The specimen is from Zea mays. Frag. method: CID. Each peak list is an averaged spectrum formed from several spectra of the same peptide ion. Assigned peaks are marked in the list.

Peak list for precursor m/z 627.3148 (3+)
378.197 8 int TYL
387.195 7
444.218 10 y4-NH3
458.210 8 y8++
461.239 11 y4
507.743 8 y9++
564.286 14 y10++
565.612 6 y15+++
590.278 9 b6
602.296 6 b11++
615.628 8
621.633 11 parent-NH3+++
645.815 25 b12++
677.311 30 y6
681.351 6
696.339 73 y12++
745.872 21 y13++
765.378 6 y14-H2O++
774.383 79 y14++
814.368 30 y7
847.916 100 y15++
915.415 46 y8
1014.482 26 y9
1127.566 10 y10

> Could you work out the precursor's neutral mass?
1878.923 Da, from (m/z − 1.00728) × 3.

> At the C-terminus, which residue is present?
Arginine (R).

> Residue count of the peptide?
The peptide is 17 residues long.

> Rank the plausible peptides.
GQFGVTYLVTHSETGQR - high, 99%